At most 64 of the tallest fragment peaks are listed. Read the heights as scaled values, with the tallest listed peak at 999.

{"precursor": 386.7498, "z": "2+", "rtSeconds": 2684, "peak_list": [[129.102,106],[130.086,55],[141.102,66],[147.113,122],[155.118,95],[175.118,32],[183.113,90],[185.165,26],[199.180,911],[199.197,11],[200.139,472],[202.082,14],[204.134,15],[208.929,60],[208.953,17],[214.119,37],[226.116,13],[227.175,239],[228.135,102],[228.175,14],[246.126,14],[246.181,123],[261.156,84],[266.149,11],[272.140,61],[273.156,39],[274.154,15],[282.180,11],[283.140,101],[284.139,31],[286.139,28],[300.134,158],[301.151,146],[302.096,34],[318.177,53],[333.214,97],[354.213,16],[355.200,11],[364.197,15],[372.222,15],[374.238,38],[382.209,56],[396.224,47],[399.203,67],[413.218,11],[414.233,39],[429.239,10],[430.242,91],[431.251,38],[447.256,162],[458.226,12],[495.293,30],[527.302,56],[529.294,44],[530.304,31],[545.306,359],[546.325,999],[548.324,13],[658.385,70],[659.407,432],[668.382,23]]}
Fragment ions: 129.10 [y1-H2O], 130.09 [y1-NH3], 147.11 [y1], 199.18 [a2], 202.08 [int(NS)], 214.12 [int(VN)], 227.18 [b2], 246.18 [y2], 283.14 [int(VNS-H2O)], 301.15 [int(VNS)], 333.21 [y3], 414.23 [int(LVNS)], 447.26 [y4], 529.29 [y5-NH3], 546.33 [y5], 659.41 [y6]
Sequence: LLVNSVK, strong; alternatively IIVNSVK, very weak
Mods: none
Formula: C35H65N9O10
Monoisotopic mass: 771.4854 Da
Mass error: -0.5 ppm
Bond coverage: 6 of 6
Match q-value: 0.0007
Observed mass: 771.485 Da

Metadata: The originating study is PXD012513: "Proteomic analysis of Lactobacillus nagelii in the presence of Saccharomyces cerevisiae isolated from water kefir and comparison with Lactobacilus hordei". Cultures TCA-precipitated, acetone washed, urea lysis with glass-bead disruption, DTT reduction, chloroacetamide alkylation, trypsin digestion, C18 desalting; nanoLC C18 120 min gradient on Q Exactive HF, data-dependent HCD, label-free. The protease used was trypsin. Mass spectrometer Q Exactive HF, fragmentation HCD.